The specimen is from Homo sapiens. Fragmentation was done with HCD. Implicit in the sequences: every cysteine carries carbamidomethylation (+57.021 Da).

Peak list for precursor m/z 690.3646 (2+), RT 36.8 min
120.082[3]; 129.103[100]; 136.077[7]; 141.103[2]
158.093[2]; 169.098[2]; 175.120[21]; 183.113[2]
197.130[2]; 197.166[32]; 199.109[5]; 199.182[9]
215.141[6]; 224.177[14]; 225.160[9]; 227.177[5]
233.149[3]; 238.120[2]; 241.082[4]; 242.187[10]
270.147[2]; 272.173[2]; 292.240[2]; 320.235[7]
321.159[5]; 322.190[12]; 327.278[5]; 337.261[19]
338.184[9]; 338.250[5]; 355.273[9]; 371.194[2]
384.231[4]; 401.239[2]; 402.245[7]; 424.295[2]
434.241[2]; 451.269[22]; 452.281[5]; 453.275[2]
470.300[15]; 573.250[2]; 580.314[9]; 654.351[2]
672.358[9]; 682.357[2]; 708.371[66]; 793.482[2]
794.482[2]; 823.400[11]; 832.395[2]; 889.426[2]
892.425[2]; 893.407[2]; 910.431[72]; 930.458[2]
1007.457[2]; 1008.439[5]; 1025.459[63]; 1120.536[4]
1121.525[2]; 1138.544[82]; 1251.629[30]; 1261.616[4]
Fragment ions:
136.077  imm Y
158.093  y1-NH3
175.120  y1
199.182  internal LL-CO
224.177  b2-H2O
225.160  b2-NH3
227.177  internal LL
242.187  b2
321.159  y2-NH3
327.278  a3
337.261  b3-H2O
338.184  y2
338.250  b3-NH3
355.273  b3
371.194  internal QEL
434.241  y3-NH3
451.269  y3
453.275  b4-NH3
470.300  b4
580.314  y4
654.351  b6-H2O
672.358  b6
708.371  y5
823.400  y6
892.425  y7-H2O
893.407  y7-NH3
910.431  y7
1007.457  y8-H2O
1008.439  y8-NH3
1025.459  y8
1120.536  y9-H2O
1121.525  y9-NH3
1138.544  y9
1251.629  y10
Candidate: KLLDSDQELYR (secure, 99%)
Molecular formula: C60H98N16O21
Calculated mass: 1378.7092 Da
Precursor error: +3.9 ppm
Share of listed intensity explained: 70%
From protein: Beta-adrenergic receptor kinase 1 (GRK2, P25098)
Protein positions: 497-507
Organism: Homo sapiens
Observed mass: 1378.715 Da
Residues whose order the peaks leave open: none